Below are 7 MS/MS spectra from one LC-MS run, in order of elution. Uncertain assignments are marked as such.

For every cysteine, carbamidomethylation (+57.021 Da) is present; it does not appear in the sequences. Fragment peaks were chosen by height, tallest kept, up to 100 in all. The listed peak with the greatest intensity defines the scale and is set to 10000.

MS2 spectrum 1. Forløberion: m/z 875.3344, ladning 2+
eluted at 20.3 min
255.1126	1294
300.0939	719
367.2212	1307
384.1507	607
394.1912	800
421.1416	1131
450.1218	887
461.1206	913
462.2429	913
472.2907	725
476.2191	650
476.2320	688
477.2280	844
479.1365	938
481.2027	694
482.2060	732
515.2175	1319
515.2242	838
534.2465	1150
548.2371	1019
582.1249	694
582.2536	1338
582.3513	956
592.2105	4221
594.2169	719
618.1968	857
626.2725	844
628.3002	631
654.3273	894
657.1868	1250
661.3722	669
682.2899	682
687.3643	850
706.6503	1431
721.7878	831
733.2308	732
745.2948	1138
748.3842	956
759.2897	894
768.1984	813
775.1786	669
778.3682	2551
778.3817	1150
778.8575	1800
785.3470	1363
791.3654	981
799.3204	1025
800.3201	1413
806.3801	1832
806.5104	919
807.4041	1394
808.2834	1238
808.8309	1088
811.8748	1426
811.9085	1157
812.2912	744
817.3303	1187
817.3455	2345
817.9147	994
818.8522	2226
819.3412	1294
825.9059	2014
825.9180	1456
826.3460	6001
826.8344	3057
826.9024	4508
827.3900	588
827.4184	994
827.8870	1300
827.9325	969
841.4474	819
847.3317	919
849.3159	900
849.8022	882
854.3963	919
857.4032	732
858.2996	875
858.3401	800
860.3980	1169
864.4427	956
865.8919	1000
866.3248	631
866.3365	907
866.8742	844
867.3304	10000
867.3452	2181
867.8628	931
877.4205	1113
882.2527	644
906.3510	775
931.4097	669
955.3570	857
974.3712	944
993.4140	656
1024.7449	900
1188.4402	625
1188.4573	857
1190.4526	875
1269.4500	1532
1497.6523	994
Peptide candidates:
- GHSS[Phospho]LTNS[Phospho]PLDSSCK, 40%
- GHS[Phospho]SLTNS[Phospho]PLDSSCK, 15%
The doubt is over which residue is modified.
Ion assignments under the best match:
481.2027  y4
806.3801  y7
1188.4573  y10
1269.4500  b11
955.3570  y8-H2O
759.2897  b7-H2O
826.3460  parent-H3PO4++
866.3248  parent-H2O++

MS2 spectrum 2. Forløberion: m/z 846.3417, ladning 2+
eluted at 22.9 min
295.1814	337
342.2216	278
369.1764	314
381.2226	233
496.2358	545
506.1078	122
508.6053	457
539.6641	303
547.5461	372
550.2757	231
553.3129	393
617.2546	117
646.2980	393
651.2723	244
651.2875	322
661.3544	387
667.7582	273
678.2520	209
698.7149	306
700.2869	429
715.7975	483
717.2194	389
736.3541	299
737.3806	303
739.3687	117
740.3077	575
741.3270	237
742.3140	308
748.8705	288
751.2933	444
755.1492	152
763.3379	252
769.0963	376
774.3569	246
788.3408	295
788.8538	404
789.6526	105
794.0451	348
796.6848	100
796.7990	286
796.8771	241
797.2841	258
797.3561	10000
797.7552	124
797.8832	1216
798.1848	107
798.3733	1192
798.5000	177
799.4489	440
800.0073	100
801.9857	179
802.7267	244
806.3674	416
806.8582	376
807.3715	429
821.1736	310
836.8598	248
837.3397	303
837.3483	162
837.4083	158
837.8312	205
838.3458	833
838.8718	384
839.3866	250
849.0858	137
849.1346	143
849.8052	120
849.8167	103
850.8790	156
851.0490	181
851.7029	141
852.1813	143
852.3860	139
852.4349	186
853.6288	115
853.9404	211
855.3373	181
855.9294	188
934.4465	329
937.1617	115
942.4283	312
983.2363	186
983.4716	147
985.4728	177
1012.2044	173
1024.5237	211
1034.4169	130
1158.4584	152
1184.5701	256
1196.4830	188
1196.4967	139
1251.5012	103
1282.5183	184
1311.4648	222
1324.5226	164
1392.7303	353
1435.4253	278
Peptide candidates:
- RIVS[Phospho]DGEDEDDSFK, 90%
Modified residues: phosphorylation on S4
Elemental formula: C66H103N18O32P
Species: Homo sapiens
Ion assignments:
496.2358  y4
740.3077  y6
855.3373  y7
651.2875  b5
837.3483  b7
1311.4648  b11
1324.5226  y12-H3PO4
553.3129  b5-H3PO4
739.3687  b7-H3PO4
797.3561  parent-H3PO4++
837.3397  parent-H2O++
837.8312  parent-NH3++

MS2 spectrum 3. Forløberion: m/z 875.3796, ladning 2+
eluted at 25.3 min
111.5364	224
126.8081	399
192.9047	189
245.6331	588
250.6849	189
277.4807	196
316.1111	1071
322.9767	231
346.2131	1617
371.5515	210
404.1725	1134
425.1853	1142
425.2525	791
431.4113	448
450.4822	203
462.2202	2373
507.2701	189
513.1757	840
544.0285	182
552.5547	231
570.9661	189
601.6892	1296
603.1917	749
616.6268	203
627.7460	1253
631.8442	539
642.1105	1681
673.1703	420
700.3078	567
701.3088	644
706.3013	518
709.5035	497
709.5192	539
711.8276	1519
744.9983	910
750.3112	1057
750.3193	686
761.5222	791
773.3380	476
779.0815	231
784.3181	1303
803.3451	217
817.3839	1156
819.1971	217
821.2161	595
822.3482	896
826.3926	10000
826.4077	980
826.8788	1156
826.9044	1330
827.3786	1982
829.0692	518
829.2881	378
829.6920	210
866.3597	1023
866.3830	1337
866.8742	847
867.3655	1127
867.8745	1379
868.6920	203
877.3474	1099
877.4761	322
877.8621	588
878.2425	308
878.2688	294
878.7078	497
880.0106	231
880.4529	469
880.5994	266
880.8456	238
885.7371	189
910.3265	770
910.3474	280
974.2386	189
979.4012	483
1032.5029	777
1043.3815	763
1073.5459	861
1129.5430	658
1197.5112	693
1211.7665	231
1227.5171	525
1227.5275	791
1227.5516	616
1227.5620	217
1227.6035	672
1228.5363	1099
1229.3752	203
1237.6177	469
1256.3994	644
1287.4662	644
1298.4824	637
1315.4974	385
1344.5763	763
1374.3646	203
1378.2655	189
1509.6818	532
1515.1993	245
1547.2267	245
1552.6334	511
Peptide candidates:
- KLNS[Phospho]PEETAFQT[Phospho]PK, 90%
Modified residues: phosphorylation on S4 and phosphorylation on T12
Elemental formula: C70H114N18O30P2
Species: Homo sapiens
Ion assignments:
425.1853  y3
700.3078  y5
1227.5275  y10
979.4012  b8
1197.5112  b10
1032.5029  y9-H3PO4
1129.5430  y10-H3PO4
425.2525  b4-H3PO4
1227.6035  b11-H3PO4
826.3926  parent-H3PO4++
866.3830  parent-H2O++
866.8742  parent-NH3++

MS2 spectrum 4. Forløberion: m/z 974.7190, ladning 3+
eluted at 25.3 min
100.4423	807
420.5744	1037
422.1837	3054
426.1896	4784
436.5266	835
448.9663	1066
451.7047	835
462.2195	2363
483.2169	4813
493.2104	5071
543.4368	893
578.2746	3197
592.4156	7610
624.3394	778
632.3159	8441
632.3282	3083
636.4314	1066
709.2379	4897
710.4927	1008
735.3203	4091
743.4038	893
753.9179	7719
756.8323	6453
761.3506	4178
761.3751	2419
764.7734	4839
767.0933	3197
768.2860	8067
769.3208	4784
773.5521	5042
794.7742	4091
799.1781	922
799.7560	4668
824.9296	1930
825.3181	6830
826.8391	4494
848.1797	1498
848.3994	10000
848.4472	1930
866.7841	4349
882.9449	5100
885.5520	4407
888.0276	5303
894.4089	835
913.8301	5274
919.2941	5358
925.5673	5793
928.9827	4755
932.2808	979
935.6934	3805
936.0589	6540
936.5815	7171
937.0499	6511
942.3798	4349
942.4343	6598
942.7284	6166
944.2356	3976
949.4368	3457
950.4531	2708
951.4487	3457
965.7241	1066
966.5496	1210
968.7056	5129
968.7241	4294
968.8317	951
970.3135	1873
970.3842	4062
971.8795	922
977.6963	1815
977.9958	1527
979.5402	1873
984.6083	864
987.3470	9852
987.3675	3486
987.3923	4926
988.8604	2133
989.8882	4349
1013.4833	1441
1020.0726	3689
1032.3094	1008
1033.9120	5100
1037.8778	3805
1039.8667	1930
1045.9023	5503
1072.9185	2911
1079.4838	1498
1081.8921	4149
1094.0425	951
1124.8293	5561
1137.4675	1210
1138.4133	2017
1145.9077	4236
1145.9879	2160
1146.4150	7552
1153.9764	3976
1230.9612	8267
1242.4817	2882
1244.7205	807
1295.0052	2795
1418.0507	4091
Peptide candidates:
- SSSSLGSGSSRDS[Phospho]ISSDS[Phospho]ETSEPLSCR, 10%
- SSSSLGSGSSRDS[Phospho]ISS[Phospho]DSETSEPLSCR, 5%
- SSSSLGS[Phospho]GSSRDSISSDS[Phospho]ETSEPLSCR, 5%
- SSSSLGSGSSRDS[Phospho]IS[Phospho]SDSETSEPLSCR, 5%
The doubt is over which residue is modified.
Ion assignments under the best match:
422.1837  y3
632.3159  y5
761.3506  y6
848.3994  y7
949.4368  y8
1230.9612  y22++
1418.0507  y26++
462.2195  b5
987.3470  b19++
1037.8778  b20++
1145.9077  b22++
913.8301  b18-H2O++
1242.4817  b24-NH3++
968.7056  parent-H2O+++
1146.4150  b22++ iso1

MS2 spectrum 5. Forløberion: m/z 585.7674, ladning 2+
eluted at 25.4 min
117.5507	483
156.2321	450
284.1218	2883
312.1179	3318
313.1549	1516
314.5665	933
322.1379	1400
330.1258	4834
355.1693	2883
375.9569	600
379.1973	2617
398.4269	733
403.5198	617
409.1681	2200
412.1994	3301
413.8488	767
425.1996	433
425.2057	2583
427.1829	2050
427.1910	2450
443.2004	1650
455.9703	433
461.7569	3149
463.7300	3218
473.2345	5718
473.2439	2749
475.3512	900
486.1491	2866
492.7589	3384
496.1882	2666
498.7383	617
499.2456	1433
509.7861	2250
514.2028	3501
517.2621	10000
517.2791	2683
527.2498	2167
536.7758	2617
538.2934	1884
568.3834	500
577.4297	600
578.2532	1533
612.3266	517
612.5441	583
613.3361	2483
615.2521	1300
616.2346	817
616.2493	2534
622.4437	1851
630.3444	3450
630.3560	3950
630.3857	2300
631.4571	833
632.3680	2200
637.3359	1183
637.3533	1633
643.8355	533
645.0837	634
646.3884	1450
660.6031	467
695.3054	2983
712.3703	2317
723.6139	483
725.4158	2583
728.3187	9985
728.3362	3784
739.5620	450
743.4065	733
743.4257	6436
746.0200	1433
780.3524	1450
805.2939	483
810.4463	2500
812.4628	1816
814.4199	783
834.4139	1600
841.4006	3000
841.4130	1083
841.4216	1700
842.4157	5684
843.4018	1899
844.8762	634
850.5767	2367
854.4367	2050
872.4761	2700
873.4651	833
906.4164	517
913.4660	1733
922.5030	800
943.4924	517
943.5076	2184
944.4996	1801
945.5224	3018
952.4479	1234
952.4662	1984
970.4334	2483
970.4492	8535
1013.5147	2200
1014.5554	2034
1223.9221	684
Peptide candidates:
- EAELLTS[Phospho]AEK, 75%
- EAELLT[Phospho]SAEK, 20%
The doubt is over which residue is modified.
Species: Homo sapiens
Ion assignments under the best match:
728.3187  y6
841.4006  y7
970.4492  y8
330.1258  b3
496.1882  y4-H2O
517.2621  y5-H3PO4
630.3444  y6-H3PO4
743.4257  y7-H3PO4
412.1994  y7-H2O++
872.4761  y8-H3PO4
952.4479  y8-H2O
943.5076  y9-H3PO4
312.1179  b3-H2O
425.2057  b4-H2O
538.2934  b5-H2O
536.7758  parent-H3PO4++

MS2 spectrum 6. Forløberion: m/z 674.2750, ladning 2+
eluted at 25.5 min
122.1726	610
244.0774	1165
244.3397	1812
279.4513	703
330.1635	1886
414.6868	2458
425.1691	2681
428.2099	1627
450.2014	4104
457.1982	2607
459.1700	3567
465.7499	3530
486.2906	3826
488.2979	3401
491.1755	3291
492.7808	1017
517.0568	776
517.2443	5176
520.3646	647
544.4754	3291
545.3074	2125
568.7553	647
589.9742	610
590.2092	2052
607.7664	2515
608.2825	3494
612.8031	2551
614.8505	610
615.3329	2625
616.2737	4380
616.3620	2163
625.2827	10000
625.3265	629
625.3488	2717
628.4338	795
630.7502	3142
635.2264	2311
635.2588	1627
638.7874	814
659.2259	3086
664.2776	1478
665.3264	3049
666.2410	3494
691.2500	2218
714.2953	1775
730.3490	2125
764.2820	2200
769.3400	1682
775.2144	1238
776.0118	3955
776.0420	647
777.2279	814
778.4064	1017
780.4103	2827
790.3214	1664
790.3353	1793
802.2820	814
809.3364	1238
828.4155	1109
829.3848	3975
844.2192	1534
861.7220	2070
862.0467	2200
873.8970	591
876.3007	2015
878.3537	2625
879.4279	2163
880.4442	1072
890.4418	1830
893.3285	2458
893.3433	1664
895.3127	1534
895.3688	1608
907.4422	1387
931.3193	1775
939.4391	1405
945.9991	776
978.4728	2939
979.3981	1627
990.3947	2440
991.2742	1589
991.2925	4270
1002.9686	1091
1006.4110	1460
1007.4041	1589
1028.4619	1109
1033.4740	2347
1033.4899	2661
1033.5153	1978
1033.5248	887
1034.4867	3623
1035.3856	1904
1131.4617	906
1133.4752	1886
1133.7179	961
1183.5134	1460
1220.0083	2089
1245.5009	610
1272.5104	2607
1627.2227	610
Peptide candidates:
- SEGS[Phospho]EYEEIPK, 50%
- SEGS[Phospho]EYEELPK, 50%
The I/L forms fit the peaks equally well.
Ion assignments under the best match:
486.2906  y4
615.3329  y5
778.4064  y6
907.4422  y7
1131.4617  y9
630.7502  y10++
991.2925  b8
1033.4899  y9-H3PO4
517.2443  y9-H3PO4++
635.2264  b6-H3PO4
764.2820  b7-H3PO4
893.3285  b8-H3PO4
1006.4110  b9-H3PO4
625.2827  parent-H3PO4++

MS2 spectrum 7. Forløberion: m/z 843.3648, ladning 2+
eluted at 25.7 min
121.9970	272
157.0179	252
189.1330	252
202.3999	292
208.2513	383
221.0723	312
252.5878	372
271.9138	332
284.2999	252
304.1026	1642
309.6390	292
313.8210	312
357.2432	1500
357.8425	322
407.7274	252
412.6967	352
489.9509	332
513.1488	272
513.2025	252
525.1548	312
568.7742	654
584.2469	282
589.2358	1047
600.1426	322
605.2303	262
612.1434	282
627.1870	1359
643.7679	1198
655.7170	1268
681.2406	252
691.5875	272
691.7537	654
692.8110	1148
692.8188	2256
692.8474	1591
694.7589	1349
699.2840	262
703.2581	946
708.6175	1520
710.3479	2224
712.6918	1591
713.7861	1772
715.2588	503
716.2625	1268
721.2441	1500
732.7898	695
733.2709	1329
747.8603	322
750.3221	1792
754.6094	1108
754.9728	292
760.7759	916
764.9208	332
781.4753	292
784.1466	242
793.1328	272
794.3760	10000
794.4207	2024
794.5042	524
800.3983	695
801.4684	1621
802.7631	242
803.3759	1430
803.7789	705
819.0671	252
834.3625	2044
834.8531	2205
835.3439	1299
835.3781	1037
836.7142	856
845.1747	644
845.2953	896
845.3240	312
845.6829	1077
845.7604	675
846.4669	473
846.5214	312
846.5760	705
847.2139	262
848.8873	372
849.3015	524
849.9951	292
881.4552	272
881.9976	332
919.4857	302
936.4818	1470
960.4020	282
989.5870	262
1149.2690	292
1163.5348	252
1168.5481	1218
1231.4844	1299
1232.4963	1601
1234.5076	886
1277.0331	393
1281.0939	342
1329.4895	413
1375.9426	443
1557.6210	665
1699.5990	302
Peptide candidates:
- ADDTDSQSWRS[Phospho]PLK, 65%
- ADDTDSQS[Phospho]WRSPLK, 15%
The doubt is over which residue is modified.
Ion assignments under the best match:
357.2432  y3
1168.5481  y9
692.8188  y11++
750.3221  y12++
733.2709  b7
1329.4895  b11
715.2588  b7-H2O
1231.4844  b11-H3PO4
794.3760  parent-H3PO4++
834.3625  parent-H2O++
834.8531  parent-NH3++
1232.4963  b11-H3PO4 iso1

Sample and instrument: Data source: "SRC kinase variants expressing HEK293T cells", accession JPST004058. Sampled organism(s): Homo sapiens. Conditions of this sample: strain: HEK293T; material: cell lysate; extract: TiO2 phosphopeptide enrichment; genotype: GFP only (control). Enzymatic digestion was performed using trypsin.